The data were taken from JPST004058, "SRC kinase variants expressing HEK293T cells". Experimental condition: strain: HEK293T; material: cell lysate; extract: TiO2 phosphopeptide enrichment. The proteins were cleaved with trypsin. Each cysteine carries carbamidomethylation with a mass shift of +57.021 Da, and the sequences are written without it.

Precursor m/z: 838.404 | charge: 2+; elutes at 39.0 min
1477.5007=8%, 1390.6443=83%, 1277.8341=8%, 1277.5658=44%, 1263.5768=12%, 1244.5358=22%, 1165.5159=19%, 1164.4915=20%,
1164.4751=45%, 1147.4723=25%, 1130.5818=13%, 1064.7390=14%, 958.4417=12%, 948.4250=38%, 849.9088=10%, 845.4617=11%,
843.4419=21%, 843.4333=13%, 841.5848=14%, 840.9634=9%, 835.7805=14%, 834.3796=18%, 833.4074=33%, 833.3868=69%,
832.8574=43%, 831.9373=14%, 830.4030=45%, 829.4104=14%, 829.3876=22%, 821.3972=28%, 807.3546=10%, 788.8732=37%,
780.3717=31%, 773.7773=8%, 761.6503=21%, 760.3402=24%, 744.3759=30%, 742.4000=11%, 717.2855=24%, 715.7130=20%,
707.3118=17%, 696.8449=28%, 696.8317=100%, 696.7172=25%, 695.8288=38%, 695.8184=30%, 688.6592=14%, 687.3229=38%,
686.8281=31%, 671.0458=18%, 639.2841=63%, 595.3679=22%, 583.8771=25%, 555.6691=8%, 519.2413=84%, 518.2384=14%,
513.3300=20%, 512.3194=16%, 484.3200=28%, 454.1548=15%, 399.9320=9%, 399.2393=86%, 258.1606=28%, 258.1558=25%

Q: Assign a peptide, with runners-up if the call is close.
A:
1) VWILTDDSDIY[Phospho]KK (99%)

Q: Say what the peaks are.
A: 258.1606 (a2), 399.2393 (b3), 512.3194 (b4), 518.2384 (y3), 595.3679 (b5-H2O), 639.2841 (y10(2+)), 686.8281 (y11-H2O(2+)), 687.3229 (y11-NH3(2+)), 695.8288 (y11(2+)), 788.8732 (y12(2+)), 829.3876 (parent-H2O(2+)), 833.3868 (y6), 843.4333 (b7), 948.4250 (y7), 1147.4723 (y9-NH3), 1164.4751 (y9), 1277.5658 (y10), 1390.6443 (y11)